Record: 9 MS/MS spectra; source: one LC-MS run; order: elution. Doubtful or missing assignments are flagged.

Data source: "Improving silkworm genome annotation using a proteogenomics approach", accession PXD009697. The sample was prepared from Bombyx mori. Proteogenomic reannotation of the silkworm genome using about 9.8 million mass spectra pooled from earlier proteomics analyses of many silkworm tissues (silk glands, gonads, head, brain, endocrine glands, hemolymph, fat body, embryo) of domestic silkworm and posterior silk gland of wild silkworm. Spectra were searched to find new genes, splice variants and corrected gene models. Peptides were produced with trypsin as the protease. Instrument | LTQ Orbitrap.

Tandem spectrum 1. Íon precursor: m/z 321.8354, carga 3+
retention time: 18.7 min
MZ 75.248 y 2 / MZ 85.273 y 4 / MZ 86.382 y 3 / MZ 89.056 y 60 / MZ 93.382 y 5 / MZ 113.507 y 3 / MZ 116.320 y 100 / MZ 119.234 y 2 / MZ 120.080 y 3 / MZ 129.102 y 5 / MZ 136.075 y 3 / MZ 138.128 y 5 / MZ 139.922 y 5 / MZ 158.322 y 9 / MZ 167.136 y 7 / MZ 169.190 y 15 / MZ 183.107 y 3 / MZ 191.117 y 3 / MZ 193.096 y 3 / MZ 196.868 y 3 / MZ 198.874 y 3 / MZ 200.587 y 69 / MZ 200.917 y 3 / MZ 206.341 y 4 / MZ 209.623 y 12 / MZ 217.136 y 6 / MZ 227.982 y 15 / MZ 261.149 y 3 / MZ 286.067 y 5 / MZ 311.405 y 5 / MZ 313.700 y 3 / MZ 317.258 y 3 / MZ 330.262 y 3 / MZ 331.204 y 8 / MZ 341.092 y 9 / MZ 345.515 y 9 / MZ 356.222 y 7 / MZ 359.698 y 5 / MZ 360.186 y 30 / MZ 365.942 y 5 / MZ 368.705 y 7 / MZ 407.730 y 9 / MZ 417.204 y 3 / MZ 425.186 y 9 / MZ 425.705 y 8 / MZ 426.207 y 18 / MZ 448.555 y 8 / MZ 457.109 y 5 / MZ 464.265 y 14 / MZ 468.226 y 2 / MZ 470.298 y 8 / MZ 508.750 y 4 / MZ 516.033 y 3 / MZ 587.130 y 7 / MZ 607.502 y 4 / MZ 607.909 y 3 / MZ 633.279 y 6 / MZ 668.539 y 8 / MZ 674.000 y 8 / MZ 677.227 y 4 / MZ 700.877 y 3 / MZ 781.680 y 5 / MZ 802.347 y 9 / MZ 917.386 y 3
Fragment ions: no ion series assigned
Best hit: unassigned
Measured neutral mass: 962.484 Da

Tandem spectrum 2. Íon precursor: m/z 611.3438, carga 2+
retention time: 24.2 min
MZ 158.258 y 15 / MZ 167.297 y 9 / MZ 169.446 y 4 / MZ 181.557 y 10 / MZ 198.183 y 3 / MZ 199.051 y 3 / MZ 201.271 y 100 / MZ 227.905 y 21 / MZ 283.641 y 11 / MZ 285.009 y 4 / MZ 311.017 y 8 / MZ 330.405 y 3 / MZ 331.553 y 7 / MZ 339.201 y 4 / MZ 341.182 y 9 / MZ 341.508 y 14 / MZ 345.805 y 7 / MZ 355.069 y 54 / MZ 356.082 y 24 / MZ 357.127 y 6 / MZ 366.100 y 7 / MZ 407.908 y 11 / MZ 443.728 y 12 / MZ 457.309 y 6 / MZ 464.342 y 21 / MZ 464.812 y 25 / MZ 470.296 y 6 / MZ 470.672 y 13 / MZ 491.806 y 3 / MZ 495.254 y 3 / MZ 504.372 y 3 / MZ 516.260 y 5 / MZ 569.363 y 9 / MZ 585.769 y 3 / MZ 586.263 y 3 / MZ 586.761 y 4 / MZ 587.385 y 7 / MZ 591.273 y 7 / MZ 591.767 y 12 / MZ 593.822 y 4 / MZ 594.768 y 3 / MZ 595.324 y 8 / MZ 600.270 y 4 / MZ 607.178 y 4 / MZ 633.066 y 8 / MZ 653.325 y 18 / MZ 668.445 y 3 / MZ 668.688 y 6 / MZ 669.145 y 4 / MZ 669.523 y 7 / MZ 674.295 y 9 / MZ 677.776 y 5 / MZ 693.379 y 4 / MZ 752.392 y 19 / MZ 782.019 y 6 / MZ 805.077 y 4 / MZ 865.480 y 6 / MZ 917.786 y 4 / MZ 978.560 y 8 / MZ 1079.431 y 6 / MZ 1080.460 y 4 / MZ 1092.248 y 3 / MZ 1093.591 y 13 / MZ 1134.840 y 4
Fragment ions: y7 at 752.392, y6 at 653.325, y10 at 1093.591, b5 at 569.363, y9 at 978.560, b4 at 470.296, y8 at 865.480, b3-H2O at 339.201, y4 at 495.254
Best hit: KDLIVGTSFNK, probable
Modified residues: none
Explained intensity: 13%
Taxon: Bombyx mori
Measured neutral mass: 1220.673 Da
Termini: one end was not made by the enzyme
Residues the ladder does not order: G6-T7, S8-K11

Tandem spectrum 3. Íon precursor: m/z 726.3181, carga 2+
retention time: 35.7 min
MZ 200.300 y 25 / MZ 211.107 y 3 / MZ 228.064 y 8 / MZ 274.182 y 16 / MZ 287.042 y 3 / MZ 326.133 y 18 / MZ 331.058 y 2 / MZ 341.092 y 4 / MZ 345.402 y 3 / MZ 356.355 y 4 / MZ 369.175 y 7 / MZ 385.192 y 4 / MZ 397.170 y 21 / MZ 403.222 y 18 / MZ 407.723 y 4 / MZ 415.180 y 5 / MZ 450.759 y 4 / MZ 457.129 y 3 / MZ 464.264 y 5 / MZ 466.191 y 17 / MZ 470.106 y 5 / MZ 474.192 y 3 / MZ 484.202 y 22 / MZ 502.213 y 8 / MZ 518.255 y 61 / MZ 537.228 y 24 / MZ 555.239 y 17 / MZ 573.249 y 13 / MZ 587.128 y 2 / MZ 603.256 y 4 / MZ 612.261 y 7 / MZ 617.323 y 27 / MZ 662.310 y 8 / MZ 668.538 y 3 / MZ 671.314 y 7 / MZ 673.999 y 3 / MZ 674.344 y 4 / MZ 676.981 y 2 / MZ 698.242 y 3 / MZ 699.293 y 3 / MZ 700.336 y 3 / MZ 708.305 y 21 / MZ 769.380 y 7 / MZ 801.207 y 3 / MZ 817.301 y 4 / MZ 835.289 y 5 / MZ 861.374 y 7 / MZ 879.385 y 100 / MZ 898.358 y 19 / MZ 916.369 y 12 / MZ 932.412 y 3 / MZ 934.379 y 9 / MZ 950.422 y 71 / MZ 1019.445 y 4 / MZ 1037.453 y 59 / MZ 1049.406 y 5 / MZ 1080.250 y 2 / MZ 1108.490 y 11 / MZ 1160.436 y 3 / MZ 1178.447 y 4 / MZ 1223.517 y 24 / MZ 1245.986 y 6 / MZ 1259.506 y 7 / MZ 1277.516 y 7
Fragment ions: y7 at 879.385, y8 at 950.422, y4 at 518.255, y9 at 1037.453, y5 at 617.323, y11 at 1223.517, b5-H2O at 484.202, b4-H2O at 397.170, b3-H2O at 326.133, b6-H2O at 555.239, b6 at 573.249, b9-H2O at 916.369, y10 at 1108.490, b9 at 934.379, b5 at 502.213, y11^2+ at 612.261, b12 at 1277.516, b12-H2O at 1259.506, y7-H2O at 861.374, b4 at 415.180, b10 at 1049.406, y9-H2O at 1019.445, b11 at 1178.447, y11-H2O^2+ at 603.256, b8-H2O at 817.301, b2-H2O at 211.107, y8-H2O at 932.412, b11-H2O at 1160.436
Best hit: EVDASAC[+58.0055]TVN[+0.9840]EVR, probable
Measured neutral mass: 1450.622 Da

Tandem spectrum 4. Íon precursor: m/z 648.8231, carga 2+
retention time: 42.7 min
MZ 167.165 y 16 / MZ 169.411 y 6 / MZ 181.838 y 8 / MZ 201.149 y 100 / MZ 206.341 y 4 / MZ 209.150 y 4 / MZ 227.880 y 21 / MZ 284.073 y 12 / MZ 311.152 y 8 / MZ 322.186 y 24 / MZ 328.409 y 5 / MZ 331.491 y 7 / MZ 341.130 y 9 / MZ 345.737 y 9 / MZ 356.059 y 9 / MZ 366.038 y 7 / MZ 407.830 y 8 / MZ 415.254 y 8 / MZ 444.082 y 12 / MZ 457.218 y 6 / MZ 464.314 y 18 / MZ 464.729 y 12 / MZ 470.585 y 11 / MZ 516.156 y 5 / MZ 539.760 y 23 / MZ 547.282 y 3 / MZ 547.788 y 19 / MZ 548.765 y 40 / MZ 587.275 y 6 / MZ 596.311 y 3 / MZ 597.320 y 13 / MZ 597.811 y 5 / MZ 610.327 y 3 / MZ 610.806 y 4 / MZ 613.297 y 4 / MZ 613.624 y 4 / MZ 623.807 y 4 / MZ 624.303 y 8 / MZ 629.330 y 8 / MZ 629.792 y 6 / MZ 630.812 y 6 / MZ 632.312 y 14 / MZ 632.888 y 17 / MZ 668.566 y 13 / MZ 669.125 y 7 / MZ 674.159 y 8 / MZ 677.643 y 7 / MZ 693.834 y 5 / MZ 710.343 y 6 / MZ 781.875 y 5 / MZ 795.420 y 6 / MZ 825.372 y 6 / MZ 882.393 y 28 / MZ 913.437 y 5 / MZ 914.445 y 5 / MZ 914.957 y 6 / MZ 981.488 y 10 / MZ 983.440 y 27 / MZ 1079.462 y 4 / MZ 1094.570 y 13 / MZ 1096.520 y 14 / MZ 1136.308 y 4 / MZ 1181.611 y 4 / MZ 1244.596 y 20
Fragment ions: y10^2+ at 548.765, y8 at 882.393, y9 at 983.440, y10-H2O^2+ at 539.760, y10 at 1096.520, b4 at 415.254, y7 at 825.372, y6 at 710.343, y5 at 547.282
Best hit: SILTGDYDSAVR, secure
Modified residues: none
Explained intensity: 22%
Measured neutral mass: 1295.632 Da
Termini: one end was not made by the enzyme
Residues the ladder does not order: S1-I2, D8-R12

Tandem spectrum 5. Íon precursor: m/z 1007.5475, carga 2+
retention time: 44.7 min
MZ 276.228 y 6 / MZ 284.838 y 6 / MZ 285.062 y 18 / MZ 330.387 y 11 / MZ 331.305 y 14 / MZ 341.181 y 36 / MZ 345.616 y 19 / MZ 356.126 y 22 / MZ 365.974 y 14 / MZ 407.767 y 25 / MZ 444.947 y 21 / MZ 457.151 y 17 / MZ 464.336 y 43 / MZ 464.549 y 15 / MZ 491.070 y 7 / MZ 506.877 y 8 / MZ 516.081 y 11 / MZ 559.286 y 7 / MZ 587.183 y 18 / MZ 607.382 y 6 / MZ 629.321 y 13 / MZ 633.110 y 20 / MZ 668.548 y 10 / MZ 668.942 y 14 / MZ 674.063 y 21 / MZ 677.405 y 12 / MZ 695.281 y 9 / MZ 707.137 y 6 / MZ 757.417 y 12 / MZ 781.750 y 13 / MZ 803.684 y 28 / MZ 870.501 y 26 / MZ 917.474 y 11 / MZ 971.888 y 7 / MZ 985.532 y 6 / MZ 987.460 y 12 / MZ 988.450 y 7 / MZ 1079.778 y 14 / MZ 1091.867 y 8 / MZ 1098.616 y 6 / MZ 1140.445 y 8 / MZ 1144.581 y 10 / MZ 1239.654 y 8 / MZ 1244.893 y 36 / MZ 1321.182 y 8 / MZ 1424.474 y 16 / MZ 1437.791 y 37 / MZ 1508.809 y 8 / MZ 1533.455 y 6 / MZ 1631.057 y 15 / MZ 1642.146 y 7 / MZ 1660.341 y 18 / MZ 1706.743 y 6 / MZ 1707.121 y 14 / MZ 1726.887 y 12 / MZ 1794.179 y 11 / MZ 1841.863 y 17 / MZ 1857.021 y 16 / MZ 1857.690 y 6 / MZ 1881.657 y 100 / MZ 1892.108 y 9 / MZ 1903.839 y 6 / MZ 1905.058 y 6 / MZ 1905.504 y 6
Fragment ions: y12 at 1437.791, b4-H2O at 341.181, y7 at 870.501, y5 at 629.321, y6 at 757.417, b16 at 1726.887, b11 at 1144.581, b12-H2O at 1239.654, y13 at 1508.809, b6-H2O at 559.286, y8 at 985.532, y9 at 1098.616
Best hit: SGTIFAPEILDIKPEDLR, probable
Modified residues: none
Explained intensity: 19%
Measured neutral mass: 2013.080 Da
Termini: one end was not made by the enzyme
Residues the ladder does not order: S1-F5, P7-I9, P14-D16, L17-R18

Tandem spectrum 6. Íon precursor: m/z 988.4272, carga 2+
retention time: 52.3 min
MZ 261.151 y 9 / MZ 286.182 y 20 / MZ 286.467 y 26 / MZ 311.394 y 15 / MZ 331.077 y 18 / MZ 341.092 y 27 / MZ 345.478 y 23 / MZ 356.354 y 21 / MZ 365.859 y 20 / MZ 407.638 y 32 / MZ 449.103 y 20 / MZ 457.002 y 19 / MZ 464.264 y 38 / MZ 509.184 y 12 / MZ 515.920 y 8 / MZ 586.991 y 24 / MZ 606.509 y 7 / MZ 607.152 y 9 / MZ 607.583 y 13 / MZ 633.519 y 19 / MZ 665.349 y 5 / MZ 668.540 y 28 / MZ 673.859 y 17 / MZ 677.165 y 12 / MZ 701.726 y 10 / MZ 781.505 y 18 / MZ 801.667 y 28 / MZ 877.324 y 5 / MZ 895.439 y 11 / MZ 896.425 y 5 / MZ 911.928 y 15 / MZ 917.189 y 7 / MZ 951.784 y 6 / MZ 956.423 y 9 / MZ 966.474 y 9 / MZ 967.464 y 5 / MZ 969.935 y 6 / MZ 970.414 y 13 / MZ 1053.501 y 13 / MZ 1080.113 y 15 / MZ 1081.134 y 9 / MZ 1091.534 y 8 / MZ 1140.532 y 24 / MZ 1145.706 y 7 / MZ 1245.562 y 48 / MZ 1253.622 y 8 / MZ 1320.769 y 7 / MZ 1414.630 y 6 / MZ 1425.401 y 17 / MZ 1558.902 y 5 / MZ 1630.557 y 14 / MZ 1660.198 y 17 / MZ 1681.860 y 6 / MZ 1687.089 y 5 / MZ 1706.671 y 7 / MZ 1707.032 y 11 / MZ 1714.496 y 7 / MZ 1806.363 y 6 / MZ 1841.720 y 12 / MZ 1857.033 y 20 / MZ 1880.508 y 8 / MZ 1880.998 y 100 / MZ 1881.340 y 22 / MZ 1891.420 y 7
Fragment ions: y10 at 1140.532, y9 at 1053.501, y7 at 895.439, y8 at 966.474, p-CH4SO^2+ at 956.423, y11 at 1253.622, y12 at 1414.630, y5 at 665.349
Best hit: LGDM[+15.9949]Q[+0.9840]C[+58.0055]LSSATEQ[+0.9840]FLEK, favoured / LGDM[+15.9949]QC[+58.0055]LSSATEQ[+0.9840]FLEK with an M+1 precursor, outside chance
The extra dalton could be deamidation or an isotope peak.
Measured neutral mass: 1974.840 Da

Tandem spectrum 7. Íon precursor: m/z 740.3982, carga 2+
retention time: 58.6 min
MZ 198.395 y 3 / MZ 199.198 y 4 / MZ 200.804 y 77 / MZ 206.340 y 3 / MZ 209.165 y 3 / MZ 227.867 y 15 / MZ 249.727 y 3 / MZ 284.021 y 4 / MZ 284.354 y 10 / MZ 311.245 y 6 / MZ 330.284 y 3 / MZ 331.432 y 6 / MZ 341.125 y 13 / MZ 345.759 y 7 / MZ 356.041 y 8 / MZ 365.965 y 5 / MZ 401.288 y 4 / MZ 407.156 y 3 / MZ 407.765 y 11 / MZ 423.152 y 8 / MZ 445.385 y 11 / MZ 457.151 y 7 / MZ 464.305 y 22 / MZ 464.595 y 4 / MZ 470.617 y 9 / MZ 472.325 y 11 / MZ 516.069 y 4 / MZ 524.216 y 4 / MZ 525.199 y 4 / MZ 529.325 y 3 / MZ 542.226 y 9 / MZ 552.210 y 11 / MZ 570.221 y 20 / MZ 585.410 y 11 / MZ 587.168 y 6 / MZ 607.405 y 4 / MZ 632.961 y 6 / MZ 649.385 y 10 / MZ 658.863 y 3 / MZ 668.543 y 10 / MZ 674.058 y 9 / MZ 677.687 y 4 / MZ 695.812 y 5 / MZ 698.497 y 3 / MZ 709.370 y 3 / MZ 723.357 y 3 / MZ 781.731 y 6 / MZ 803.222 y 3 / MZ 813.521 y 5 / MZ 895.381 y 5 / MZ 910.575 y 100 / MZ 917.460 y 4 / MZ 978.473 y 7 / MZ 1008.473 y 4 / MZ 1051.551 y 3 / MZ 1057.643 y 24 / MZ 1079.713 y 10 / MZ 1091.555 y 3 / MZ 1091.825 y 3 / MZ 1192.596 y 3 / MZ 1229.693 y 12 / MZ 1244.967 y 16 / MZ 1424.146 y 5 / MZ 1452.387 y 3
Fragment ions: y8 at 910.575, y9 at 1057.643, b5 at 570.221, y11 at 1229.693, y5 at 585.410, y4 at 472.325, b5-H2O at 552.210, a5 at 542.226, b4 at 423.152, b8 at 895.381, y7 at 813.521, y3 at 401.288, b9 at 1008.473, y6 at 698.497, y12^2+ at 658.863, b11 at 1192.596, y9^2+ at 529.325, int SGDF at 407.156
Best hit: YSGDFPDILALLR, secure
Modified residues: none
Explained intensity: 39%
Measured neutral mass: 1478.782 Da
Termini: one end was not made by the enzyme
Residues the ladder does not order: G3-D4, L12-R13

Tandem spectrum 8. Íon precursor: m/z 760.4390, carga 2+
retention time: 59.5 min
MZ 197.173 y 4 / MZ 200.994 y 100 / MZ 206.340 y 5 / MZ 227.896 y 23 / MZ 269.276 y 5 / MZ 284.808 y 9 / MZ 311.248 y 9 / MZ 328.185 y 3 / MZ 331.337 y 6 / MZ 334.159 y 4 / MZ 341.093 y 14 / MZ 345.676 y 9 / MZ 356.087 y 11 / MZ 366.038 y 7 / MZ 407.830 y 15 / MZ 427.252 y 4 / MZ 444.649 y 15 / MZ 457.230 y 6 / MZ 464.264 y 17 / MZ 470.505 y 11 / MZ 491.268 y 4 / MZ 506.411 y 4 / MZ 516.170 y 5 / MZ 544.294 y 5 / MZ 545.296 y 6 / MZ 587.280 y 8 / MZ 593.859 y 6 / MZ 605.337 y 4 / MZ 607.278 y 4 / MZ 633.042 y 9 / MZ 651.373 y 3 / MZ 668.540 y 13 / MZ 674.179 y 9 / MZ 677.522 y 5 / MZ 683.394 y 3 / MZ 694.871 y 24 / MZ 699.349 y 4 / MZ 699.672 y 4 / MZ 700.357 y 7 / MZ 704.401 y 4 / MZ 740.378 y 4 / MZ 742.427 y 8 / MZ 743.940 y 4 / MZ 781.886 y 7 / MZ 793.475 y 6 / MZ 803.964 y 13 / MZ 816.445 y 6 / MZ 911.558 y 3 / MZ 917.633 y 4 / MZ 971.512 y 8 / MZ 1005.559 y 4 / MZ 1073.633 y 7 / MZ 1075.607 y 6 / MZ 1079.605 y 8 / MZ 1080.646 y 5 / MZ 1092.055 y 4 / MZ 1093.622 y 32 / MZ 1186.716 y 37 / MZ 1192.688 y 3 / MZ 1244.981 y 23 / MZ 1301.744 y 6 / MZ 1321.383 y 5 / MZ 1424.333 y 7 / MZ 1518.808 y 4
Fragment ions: b11 at 1186.716, y10 at 1093.622, b10 at 1073.633, b12 at 1301.744, y10-H2O at 1075.607, b11^2+ at 593.859, b4 at 427.252, y3 at 334.159, y11 at 1192.688, b3 at 328.185, b12^2+ at 651.373
Best hit: DIVVPLVSHLIDSL, uncertain
Measured neutral mass: 1518.863 Da

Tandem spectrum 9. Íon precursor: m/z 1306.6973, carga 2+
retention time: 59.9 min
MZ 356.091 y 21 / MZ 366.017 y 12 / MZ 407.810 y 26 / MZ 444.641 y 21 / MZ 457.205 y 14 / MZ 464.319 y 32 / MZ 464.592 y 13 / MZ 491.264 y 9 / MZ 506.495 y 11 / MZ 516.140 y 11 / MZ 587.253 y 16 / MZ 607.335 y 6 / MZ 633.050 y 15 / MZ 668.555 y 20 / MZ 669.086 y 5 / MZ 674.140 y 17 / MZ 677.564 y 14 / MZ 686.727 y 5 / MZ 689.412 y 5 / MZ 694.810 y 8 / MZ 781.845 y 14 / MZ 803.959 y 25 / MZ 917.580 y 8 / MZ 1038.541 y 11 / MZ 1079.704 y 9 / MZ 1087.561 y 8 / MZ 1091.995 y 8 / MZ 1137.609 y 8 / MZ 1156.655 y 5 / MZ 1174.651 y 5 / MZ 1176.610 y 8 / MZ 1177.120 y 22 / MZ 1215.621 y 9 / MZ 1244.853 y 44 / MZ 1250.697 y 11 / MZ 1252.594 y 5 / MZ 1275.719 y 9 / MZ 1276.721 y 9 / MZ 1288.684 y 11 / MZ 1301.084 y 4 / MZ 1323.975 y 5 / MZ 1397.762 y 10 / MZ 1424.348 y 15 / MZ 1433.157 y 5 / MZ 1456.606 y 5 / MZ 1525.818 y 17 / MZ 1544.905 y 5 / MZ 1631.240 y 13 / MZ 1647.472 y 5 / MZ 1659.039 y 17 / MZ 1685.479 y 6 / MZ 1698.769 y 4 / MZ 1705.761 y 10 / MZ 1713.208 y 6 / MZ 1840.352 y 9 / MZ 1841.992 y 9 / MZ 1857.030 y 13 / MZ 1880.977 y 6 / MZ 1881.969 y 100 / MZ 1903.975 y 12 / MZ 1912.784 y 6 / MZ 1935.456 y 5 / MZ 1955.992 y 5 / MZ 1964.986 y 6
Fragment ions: y15 at 1525.818, y12 at 1250.697, y10 at 1038.541, y13 at 1397.762, b12 at 1215.621, b10 at 1087.561, y23^2+ at 1176.610, y11 at 1137.609, y7 at 689.412
Best hit: FIPSTDLEIAGAFLVDAYAVTTGLK, probable
Modified residues: none
Explained intensity: 11%
Measured neutral mass: 2611.380 Da
Residues the ladder does not order: F1-I2, P3-A10, G11-A12, D16-Y18, A19-K25